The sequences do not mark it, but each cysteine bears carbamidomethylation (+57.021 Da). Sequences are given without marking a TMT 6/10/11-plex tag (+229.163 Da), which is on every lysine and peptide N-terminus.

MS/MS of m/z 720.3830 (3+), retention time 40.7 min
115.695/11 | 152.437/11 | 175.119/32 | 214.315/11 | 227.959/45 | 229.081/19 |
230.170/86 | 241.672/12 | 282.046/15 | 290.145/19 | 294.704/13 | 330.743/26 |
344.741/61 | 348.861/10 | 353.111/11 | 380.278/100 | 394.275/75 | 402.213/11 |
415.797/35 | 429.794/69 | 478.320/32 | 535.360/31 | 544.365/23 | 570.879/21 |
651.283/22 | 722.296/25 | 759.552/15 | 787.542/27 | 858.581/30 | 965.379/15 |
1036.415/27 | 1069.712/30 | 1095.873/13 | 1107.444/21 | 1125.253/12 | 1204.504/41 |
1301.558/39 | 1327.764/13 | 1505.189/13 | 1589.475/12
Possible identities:
1) KTVAPPAANESESEDR - 0.99
Modified residues: only the fixed ones
Formula: C85[13C]8H153N23[15N]2O33
Theoretical neutral mass: 2158.1272 Da
Matched intensity: 56%
Backbone bonds with an ion: 10 of 15
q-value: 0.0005
From protein: Acinus, isoform A (Acn, Q9VJ12)
Protein positions: 125-140
Observed mass: 2158.127 Da
Fragment matches: y(1)+ at 175.119, y(2)+ at 290.145, y(6)+ at 722.296, y(8)+ at 965.379, y(9)+ at 1036.415, y(10)+ at 1107.444, y(11)+ at 1204.504, y(12)+ at 1301.558, y(12)++ at 651.283, b(2)++ at 344.741, b(3)+ at 787.542, b(3)++ at 394.275, b(4)+ at 858.581, b(4)++ at 429.794, b(5)++ at 478.320, a(3)+ at 759.552, tag ion at 230.170

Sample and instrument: The sample material stems from Drosophila melanogaster. Experimental condition: material: embryos; time: 18-24 h after egg laying; extract: anti-HA immunoprecipitation; mixed conditions: BRWD3-HA IP and Oregon-R control IP, 3 replicates each. The peptides result from digestion with trypsin. Spectra from Orbitrap Fusion, fragmentation method HCD.